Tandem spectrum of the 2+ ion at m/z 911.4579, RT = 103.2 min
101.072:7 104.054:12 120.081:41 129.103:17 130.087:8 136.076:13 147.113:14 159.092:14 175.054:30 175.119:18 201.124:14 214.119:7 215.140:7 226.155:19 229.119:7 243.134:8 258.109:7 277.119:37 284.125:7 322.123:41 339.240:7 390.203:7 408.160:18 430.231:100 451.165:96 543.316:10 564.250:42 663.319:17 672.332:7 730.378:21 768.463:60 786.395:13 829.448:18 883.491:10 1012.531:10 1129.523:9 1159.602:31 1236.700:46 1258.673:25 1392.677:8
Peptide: (+43.01)-MFEIVFEDPKIPGEK
Posterior probability: 0.99
Modified residues: carbamylation on the N-terminus
Chemical formula: C84H128N18O25S
Precursor error: -0.3 ppm
Intensity explained: 74%
Backbone bonds with an ion: 11 of 14
Species: Homo sapiens
Precursor neutral mass: 1820.901 Da
Interpreted peaks:
mz,ion
147.11,y_1
430.23,y_4
543.32,y_5
768.46,y_7
883.49,y_8
1012.53,y_9
1159.60,y_10
1258.67,y_11
175.05,b_1
322.12,b_2
451.17,b_3
564.25,b_4
663.32,b_5
129.10,y_1-H2O
130.09,y_1-NH3
215.14,EI-CO internal
226.16,PK internal
243.13,EI internal
277.12,FE internal
284.13,PGE internal
339.24,PKI internal
390.20,FEI internal
104.05,immonium M
120.08,immonium F

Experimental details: Sample: Homo sapiens. Sample conditions: material: bladder tissue; method: LC-MS/MS, Q Exactive HF. Digested with trypsin. These are HCD spectra.